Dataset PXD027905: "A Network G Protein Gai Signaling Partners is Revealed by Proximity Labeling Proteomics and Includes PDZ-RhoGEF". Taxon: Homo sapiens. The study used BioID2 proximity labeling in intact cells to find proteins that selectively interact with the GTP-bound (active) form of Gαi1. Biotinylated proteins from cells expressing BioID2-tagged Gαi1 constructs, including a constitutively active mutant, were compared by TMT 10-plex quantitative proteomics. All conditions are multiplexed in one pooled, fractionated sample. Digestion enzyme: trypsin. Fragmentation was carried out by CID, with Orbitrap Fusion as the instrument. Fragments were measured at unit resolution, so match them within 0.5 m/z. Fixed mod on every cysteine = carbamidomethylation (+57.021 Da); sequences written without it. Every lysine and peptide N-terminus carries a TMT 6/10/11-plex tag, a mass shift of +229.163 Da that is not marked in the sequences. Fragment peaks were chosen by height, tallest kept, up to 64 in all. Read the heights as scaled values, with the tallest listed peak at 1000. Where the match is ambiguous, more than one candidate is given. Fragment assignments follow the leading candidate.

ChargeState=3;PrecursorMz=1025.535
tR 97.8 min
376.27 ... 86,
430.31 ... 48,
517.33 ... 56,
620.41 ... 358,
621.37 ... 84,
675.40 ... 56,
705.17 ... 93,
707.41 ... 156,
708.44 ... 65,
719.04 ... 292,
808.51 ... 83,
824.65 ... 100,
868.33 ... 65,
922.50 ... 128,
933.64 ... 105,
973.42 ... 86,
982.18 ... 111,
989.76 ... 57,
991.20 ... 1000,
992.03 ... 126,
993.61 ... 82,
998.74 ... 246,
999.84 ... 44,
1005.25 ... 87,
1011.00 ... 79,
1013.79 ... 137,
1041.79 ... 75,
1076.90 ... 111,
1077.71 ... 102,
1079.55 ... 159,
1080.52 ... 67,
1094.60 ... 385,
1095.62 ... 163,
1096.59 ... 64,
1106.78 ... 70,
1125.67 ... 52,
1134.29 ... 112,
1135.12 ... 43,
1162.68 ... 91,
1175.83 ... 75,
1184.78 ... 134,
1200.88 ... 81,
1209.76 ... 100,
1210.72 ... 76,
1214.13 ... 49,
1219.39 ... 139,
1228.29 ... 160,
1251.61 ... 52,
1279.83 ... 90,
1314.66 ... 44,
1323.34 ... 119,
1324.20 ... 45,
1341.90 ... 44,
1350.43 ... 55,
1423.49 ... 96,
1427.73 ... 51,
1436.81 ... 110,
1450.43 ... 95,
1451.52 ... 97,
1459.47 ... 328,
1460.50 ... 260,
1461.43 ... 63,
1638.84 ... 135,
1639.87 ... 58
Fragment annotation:
* 376.27 = y1 +K
* 620.41 = y3 +PF
* 707.41 = y4 +S
* 808.51 = y5 +T
* 922.50 = y6 +N
* 993.61 = y7 +A
* 1094.60 = y8 +T
* 1209.76 = y9 +D
* 1427.73 = y11 +SM
* 1638.84 = y13 +PN
* 998.74 = y14²⁺ +K
* 1106.78 = y16²⁺ +SE
* 1200.88 = y18²⁺ +ST
* 1251.61 = y19²⁺ +T
* 1279.83 = y20²⁺ +G
* 1323.34 = y21²⁺ +S
* 430.31 = b2 +SI
* 517.33 = b3 +S
* 675.40 = b5 +GT
* 1079.55 = b9
* 1436.81 = b10 +K
* 719.04 = b10²⁺
* 824.65 = b12²⁺ +PN
* 933.64 = b14²⁺ +SM
* 991.20 = b15²⁺ +D
* 1041.79 = b16²⁺ +T
* 1076.90 = b17²⁺ +A
* 1134.29 = b18²⁺ +N
* 1184.78 = b19²⁺ +T
* 1228.29 = b20²⁺ +S
* 1350.43 = b22²⁺ +PF
* 989.76 = y14-H2O²⁺
* 982.18 = b15-H2O²⁺
* 621.37 = y3 iso1
* 708.44 = y4 iso1
* 1080.52 = b9 iso1
* 1095.62 = y8 iso1
* 1210.72 = y9 iso1
* 1639.87 = y13 iso1
Possible identities:
1. SISGTSTSEKPNSMDTANTSPFK - secure
Mods: only the fixed ones; Molecular formula: C122[13C]12H219N30[15N]3O46S; Monoisotopic mass: 3073.5846 Da; Share of listed intensity explained: 69%; Cleavages seen: 16 of 22; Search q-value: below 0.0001; From protein: Ras GTPase-activating protein nGAP (RASAL2, Q9UJF2); Residues: 16-38; Order not fixed by the main ion series: S1-I2, S6-T7, S8-E9, P11-N12, S13-M14, P21-F22